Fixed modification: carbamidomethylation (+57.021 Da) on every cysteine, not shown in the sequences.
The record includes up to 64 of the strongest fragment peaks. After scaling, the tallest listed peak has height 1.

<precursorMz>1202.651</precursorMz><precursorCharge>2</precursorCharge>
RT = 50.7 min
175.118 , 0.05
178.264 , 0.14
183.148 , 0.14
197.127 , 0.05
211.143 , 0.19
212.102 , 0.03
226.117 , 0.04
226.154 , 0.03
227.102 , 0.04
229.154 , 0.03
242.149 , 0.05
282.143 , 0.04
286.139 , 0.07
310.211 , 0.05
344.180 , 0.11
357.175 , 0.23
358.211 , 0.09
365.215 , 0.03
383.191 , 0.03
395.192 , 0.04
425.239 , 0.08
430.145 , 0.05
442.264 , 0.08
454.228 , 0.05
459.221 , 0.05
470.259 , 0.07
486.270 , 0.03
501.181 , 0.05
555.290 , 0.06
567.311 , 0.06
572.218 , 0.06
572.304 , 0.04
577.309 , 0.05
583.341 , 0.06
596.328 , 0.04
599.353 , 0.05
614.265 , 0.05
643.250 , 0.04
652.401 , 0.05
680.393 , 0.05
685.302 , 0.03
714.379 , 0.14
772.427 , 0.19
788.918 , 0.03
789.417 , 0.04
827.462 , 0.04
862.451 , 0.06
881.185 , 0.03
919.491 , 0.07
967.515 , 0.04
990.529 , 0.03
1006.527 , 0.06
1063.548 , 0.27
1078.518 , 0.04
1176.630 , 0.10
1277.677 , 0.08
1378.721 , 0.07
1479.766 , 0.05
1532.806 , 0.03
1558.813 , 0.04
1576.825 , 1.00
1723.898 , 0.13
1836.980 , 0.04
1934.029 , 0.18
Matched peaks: 175.12 is y1+, 183.15 is internal LP-CO, 211.14 is internal LP, 226.12 is internal PQ, 242.15 is b3+, 286.14 is internal GLD, 357.18 is b4+, 358.21 is y3-NH3+, 442.26 is a5+, 470.26 is b5+, 567.31 is b6+, 652.40 is a7+, 680.39 is b7+, 772.43 is y7+, 788.92 is y15++, 789.42 is y15++ isotope, 827.46 is b8+, 862.45 is y16++, 919.49 is y8+, 967.52 is y18++, 1006.53 is y9+, 1063.55 is y10+, 1176.63 is y11+, 1277.68 is y12+, 1378.72 is y13+, 1479.77 is y14+, 1558.81 is y15-H2O+, 1576.83 is y15+, 1723.90 is y16+, 1836.98 is y17+, 1934.03 is y18+
First choice: AGLDLPLFPTTTIGSFPQTASIR isolated at M+1 (firm)
Modifications: none
Elemental formula: C110H175N27O33
Share of listed intensity explained: 69%
Cleavages seen: 15 of 22
Observed mass: 2403.287 Da (M+1 peak)
Order not fixed by the main ion series: A1-L3, P17-I22

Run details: For digestion, trypsin was used. Instrument and fragmentation method: Orbitrap Fusion Lumos, HCD.